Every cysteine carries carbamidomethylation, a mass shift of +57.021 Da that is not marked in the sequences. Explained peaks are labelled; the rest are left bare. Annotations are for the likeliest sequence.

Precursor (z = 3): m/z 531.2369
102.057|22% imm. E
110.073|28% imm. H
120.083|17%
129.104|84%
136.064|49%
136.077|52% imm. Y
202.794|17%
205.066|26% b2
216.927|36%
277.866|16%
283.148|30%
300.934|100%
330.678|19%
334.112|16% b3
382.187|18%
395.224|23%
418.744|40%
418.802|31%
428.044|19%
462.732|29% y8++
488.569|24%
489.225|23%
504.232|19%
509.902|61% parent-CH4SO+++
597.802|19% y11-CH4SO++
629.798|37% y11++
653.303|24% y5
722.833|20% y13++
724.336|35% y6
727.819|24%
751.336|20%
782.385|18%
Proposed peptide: M(ox)GEGNYSLAGHHM(ox)R (confidence 90%)
Formula: C64H98N22O22S2
Calculated monoisotopic mass: 1590.6667 Da
Matched intensity: 37%
Bond coverage: 6 of 13
Measured neutral mass: 1590.689 Da
Order not fixed by the main ion series: G4-Y6, S7-L8, G10-R14

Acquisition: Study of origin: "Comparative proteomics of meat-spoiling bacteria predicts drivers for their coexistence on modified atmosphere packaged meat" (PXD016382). Experimental condition: material: bacterial cells; medium: meat simulation medium; time: exponential growth phase. Digestion enzyme: trypsin. Precursors were fragmented using HCD; instrument: Q Exactive HF-X.